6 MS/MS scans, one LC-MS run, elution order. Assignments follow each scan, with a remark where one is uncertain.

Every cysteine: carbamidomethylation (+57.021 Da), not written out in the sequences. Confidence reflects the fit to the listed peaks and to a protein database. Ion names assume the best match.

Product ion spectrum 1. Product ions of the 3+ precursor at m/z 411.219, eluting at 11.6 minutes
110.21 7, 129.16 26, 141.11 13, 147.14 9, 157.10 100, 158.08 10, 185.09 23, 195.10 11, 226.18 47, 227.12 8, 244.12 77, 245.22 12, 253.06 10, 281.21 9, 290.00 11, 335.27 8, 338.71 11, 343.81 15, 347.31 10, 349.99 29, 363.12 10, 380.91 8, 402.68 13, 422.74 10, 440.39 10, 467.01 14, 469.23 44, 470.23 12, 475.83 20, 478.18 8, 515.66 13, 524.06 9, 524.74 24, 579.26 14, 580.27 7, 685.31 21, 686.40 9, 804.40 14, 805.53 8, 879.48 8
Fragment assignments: y1 at 147.14; y2 at 244.12; y4 at 469.23; y6 at 685.31; y8 at 879.48; y8^2+ at 440.39; y9^2+ at 475.83; y10^2+ at 524.74; y10^3+ at 349.99; b2 at 185.09; y1-H2O at 129.16; y2-H2O at 226.18; b4-H2O at 335.27; a2 at 157.10; imm. H at 110.21; y4 iso1 at 470.23; y6 iso1 at 686.40
Top candidate: ALPAGHSEPQPK - very high
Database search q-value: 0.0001
Measured neutral mass: 1230.635 Da
Residues the ladder does not order: A1-L2, G5-H6, S7-E8, P9-Q10

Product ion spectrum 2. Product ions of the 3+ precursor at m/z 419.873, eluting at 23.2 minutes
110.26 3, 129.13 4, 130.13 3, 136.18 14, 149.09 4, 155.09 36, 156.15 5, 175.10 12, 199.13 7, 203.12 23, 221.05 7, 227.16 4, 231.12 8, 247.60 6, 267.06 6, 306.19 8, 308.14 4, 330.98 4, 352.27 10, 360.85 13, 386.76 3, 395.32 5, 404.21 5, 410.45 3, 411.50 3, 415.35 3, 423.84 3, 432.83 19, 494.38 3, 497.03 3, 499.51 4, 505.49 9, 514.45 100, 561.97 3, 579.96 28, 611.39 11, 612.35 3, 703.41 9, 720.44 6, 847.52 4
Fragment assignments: y1 at 175.10; y3 at 494.38; y3^2+ at 247.60; y5 at 720.44; y5^2+ at 360.85; y6^2+ at 404.21; y7^2+ at 432.83; y8^2+ at 514.45; y9^2+ at 579.96; b2 at 231.12; y5-NH3 at 703.41; y8-H2O^2+ at 505.49; a2 at 203.12; imm. Y at 136.18
Top candidate: VMYGSPEYRR - very high
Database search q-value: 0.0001
Measured neutral mass: 1256.597 Da
Residues the ladder does not order: P6-E7, Y8-R9

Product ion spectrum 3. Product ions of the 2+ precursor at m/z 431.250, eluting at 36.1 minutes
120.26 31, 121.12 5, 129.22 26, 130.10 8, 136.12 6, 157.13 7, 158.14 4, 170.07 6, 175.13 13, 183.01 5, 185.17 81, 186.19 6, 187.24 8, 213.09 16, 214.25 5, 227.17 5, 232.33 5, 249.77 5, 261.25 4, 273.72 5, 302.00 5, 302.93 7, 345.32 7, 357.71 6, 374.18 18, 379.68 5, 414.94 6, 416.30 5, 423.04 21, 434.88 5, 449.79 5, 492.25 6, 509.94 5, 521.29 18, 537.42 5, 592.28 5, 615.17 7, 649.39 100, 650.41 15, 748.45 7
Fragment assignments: y1 at 175.13; y4 at 374.18; y5 at 521.29; y5^2+ at 261.25; y6 at 592.28; y7 at 649.39; y8 at 748.45; b2 at 213.09; y1-H2O at 157.13; a2 at 185.17; parent-NH3^2+ at 423.04; imm. F at 120.26; y7 iso1 at 650.41
Top candidate: LVGAFAAGR - very high
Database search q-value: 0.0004
Measured neutral mass: 860.485 Da
Residues the ladder does not order: A6-G8

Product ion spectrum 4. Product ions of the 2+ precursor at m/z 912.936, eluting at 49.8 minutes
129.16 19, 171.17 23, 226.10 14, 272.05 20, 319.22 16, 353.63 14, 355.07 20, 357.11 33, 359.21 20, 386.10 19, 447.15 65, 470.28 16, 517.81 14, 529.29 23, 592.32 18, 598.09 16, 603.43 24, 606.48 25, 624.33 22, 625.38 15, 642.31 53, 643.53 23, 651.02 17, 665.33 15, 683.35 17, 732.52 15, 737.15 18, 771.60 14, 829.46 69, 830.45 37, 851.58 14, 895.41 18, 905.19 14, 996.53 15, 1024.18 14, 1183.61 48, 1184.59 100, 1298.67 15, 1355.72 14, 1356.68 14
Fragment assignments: y3 at 319.22; y5 at 447.15; y7 at 603.43; y8 at 732.52; y9 at 829.46; y12 at 1183.61; y12^2+ at 592.32; y13 at 1298.67; y14 at 1355.72; y16^2+ at 771.60; b2 at 171.17; b5 at 470.28; b7 at 642.31; b10 at 996.53; y1-H2O at 129.16; y6-NH3 at 529.29; b7-H2O at 624.33; y9 iso1 at 830.45; y14 iso1 at 1356.68
Top candidate: IGLDAGDPQEPEGVGAGDK - very high
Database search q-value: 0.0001
Organism: Methylorubrum extorquens
Measured neutral mass: 1823.857 Da
Residues the ladder does not order: I1-G2, D4-A5, P8-E10, G13-V14, G15-A16, G17-K19

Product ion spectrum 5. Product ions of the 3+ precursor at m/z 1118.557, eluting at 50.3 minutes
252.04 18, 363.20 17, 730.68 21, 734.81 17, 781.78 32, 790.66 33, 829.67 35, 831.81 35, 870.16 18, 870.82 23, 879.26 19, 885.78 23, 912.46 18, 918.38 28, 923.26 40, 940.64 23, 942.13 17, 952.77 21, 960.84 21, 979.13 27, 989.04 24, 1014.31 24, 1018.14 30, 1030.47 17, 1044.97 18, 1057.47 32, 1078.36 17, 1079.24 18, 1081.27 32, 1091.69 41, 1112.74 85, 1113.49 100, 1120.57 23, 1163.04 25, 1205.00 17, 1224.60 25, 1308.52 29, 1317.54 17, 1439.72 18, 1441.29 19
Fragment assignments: y21^2+ at 1120.57; y26^3+ at 960.84; b13^2+ at 734.81; b17^2+ at 952.77; b18^2+ at 1018.14; b22^2+ at 1224.60; a13 at 1439.72; b24^2+ or y24-H2O^2+ at 1317.54; parent-H2O^3+ at 1112.74
Top candidate: DAETGEVVWKRPVIEGHMGELNGKPSTMTGK - low
Measured neutral mass: 3352.649 Da

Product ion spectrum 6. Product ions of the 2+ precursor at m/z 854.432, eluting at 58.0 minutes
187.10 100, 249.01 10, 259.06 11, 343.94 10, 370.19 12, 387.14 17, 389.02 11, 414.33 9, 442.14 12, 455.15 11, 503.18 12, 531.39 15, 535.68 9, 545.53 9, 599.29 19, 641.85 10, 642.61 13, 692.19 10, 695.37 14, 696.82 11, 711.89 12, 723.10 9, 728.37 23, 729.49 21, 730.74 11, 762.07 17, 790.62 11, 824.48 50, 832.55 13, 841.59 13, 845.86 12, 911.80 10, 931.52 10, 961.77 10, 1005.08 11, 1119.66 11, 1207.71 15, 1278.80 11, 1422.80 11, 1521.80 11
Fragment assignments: y2 at 187.10; b3 at 370.19; b6 at 695.37; b7 at 824.48; b13 at 1422.80; b13^2+ at 711.89; b14 at 1521.80
Top candidate: NRVPEVEPASIDDVPA - high
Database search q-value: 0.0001
Organism: Methylorubrum extorquens
Measured neutral mass: 1706.849 Da
Residues the ladder does not order: N1-V3, P4-V6, P8-D13, P15-A16

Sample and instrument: Biological source: Methylorubrum extorquens PA1. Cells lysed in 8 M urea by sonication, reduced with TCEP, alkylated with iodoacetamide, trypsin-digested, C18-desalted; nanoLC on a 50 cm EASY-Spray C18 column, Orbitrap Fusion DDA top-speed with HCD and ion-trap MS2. Sample details: strain: PA1; material: bacterial cells; setting: in planta (Arabidopsis thaliana phyllosphere). The proteins had been digested by trypsin. Recorded with HCD fragmentation (instrument: Orbitrap Fusion). The fragment scans are low resolution (about ±0.5 m/z).